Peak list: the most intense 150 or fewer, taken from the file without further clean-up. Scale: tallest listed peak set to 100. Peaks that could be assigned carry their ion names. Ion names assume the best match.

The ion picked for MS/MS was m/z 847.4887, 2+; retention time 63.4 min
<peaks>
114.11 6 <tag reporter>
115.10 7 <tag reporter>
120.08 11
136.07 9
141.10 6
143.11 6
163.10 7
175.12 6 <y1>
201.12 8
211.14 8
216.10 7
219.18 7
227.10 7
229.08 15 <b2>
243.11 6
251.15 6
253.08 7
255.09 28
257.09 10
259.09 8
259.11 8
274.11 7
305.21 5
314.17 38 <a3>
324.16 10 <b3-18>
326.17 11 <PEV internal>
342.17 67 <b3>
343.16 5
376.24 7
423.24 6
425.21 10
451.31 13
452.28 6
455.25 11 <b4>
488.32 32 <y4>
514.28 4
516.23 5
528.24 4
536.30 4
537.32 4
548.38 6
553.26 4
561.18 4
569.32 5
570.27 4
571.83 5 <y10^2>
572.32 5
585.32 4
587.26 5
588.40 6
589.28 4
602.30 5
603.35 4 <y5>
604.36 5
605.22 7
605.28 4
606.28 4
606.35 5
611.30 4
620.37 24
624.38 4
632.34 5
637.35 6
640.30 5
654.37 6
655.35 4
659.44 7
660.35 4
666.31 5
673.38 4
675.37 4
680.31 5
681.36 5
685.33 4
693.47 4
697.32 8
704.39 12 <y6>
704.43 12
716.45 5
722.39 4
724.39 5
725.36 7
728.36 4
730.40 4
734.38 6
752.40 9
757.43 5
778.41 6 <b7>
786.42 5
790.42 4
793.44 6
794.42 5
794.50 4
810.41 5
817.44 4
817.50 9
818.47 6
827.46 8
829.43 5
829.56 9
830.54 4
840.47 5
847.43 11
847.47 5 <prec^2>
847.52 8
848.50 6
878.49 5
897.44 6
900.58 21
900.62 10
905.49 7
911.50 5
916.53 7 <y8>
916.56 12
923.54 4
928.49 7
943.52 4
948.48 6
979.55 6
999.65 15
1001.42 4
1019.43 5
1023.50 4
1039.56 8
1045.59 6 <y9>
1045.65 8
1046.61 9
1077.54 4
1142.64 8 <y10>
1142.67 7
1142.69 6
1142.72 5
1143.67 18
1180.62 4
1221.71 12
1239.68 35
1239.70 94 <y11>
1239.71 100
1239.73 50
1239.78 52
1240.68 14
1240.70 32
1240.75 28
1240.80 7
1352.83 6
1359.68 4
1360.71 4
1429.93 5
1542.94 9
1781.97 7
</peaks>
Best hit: [+42.0106]-ADLLPPEVITDILSR
Posterior probability: 99%
Also possible: none
Modifications: acetylation on the N-terminus; Elemental formula: C76H128N18O25; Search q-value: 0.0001; Measured neutral mass: 1692.963 Da; Residues the ladder does not order: A1-D2, V8-I9, I12-S14

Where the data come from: Sample from Arachis hypogaea. Digestion was done with trypsin. Instrument | TripleTOF 5600.